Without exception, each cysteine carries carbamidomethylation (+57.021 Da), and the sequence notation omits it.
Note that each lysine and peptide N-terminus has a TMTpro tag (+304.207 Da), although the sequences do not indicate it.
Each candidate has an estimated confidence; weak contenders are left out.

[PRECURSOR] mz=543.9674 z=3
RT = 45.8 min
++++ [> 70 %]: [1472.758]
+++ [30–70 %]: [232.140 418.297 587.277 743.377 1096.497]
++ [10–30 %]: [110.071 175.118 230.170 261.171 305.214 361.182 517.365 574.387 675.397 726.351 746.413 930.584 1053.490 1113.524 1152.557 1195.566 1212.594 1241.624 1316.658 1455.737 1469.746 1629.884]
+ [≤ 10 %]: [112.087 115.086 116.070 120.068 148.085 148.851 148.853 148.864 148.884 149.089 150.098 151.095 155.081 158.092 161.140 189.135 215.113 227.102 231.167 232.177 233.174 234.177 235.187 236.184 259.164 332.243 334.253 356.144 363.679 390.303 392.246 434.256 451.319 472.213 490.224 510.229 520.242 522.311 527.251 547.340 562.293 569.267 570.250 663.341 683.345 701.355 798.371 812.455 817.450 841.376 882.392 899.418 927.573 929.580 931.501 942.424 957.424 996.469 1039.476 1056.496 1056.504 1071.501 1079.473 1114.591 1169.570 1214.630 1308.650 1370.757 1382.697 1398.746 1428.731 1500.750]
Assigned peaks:
- y(1), 175.118
- y(2), 232.140
- y(3), 361.182
- y(4), 490.224
- y(5), 587.277
- y(6), 743.377
- y(9), 1056.504
- y(10), 1113.524
- y(11), 1212.594
- b(1), 418.297
- b(2), 517.365
- b(3), 574.387
- b(7)^2, 522.311
- b(10), 1398.746
- y(1)-NH3, 158.092
- y(2)-NH3, 215.113
- y(4)-H2O, 472.213
- y(5)-H2O, 569.267
- y(5)-NH3, 570.250
- y(6)-NH3, 726.351
- y(6)-NH3^2, 363.679
- y(7)-NH3, 841.376
- y(8)-NH3, 942.424
- y(9)-NH3, 1039.476
- y(9)-NH3^2, 520.242
- y(10)-NH3, 1096.497
- y(11)-NH3, 1195.566
- a(1), 390.303
- a(10), 1370.757
- precursor, 1629.884
- GP internal, 155.081
- PE internal, 227.102
- PEE internal, 356.144
- R-NH3 immonium, 112.087
- intact tag, 305.214
Match: LVGPTDRPEEGR
How sure: 99%
Modified residues: only the fixed ones
Formula: C63[13C]7H117N19[15N]2O23
Calculated mass: 1628.8807 Da
Mass error: -0.2 ppm
Intensity explained: 48%
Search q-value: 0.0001
Protein: Lysyl oxidase homolog 4 (Loxl4, Q924C6)
Observed mass: 1628.880 Da
Order not fixed by the main ion series: P4-D6

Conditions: The analysed material came from Mus musculus. Sample conditions: material: chondrocytes; extract: total protein (unenriched); fraction: 12. Protease used: trypsin. Acquisition instrument: Orbitrap Fusion Lumos.